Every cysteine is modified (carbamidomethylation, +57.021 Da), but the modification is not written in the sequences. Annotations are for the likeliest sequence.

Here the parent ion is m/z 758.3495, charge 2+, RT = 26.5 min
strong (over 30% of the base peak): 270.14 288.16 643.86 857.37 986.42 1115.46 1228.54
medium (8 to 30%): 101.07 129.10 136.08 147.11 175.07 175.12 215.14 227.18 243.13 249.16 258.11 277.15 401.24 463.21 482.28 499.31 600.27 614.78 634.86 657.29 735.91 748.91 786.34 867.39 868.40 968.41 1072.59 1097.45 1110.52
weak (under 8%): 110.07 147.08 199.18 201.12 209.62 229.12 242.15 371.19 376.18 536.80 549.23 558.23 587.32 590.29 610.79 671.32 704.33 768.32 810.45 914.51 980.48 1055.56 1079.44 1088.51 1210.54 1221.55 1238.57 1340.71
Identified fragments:
147.11: y1 +K
376.18: y3 +ND
463.21: y4 +S
600.27: y5 +H
657.29: y6 +G
786.34: y7 +E
857.37: y8 +A
986.42: y9 +E
1115.46: y10 +E
558.23: y10(2+)
1228.54: y11 +L
614.78: y11(2+)
671.32: y12(2+) +L
175.07: b2 +SS
288.16: b3 +L
401.24: b4 +L
129.10: y1-H2O
768.32: y7-H2O
968.41: y9-H2O
1097.45: y10-H2O
549.23: y10-H2O(2+)
1210.54: y11-H2O
270.14: b3-H2O
147.08: a2
199.18: internal LL-CO
201.12: internal SL
215.14: internal LE-CO
227.18: internal LL
243.13: internal LE
258.11: internal AEG
110.07: H immonium
Proposed peptide: SSLLEEAEGHSNDK (0.99)
Mods: none; Formula: C61H98N18O27; Calculated mass: 1514.6849 Da; Precursor error: -0.3 ppm; Intensity explained: 58%; Bonds covered: 11 of 13; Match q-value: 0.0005; Protein match: A-kinase anchor protein SPHKAP (SPHKAP, Q2M3C7); Location: 1450-1463; Residues whose order the peaks leave open: N12-D13
Another precursor seems to contribute: YLQEIYNSNNQK, charge 2, m/z 757.37; its peaks: b2 277.15, y5 590.29, y6 704.33, y7 867.39, y8 980.48

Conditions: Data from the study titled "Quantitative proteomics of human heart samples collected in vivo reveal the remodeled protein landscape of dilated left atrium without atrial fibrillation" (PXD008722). Sample from Homo sapiens. Sample conditions: material: right atrium biopsy; clinical group: mitral valve regurgitation; fraction: 7. For digestion, trypsin was used. The peptide ions were fragmented by HCD; the mass spectrometer was Q Exactive.